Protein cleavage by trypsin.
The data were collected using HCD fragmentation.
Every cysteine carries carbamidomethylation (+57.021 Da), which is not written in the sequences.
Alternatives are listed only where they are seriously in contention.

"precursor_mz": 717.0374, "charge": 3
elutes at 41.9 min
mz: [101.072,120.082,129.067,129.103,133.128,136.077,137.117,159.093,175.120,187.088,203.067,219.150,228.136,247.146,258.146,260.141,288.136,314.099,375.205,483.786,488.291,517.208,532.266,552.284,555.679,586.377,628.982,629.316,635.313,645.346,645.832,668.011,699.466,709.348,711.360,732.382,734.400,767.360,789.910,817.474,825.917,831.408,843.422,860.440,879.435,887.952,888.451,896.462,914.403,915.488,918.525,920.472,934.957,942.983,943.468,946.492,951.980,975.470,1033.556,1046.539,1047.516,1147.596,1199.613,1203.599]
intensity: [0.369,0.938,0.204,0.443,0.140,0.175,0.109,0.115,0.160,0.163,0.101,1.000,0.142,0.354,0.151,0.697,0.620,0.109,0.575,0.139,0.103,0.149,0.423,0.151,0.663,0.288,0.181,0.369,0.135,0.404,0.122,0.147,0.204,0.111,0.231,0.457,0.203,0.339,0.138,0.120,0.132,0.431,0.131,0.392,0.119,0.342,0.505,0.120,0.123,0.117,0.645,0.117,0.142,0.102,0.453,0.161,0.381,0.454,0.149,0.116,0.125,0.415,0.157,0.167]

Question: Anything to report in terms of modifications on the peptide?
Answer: No, none to report.

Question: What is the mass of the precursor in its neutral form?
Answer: Neutral mass: 2148.090 Da; formula: (m/z − 1.00728) × 3.

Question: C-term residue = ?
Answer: Arginine, symbol R.

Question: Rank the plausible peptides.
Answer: FVQLKNNSDKDQSLGNWR
Probability: 0.99

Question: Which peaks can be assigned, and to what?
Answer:
ion	m/z
imm Q	101.072
imm F	120.082
imm W	159.093
y1	175.120
int SD	203.067
a2	219.150
int VQ	228.136
b2	247.146
int SLG	258.146
b3	375.205
b4	488.291
y4	532.266
y9^2+	552.284
y5	645.346
y17^3+	668.011
precursor-NH3^3+	711.360
y6	732.382
y13^2+	767.360
y14^2+	831.408
y7-NH3	843.422
y7	860.440
y15-NH3^2+	879.435
y15^2+	887.952
y15^2+ 13C	888.451
y16-H2O^2+	942.983
y16-NH3^2+	943.468
y16^2+	951.980
y8	975.470
b9	1046.539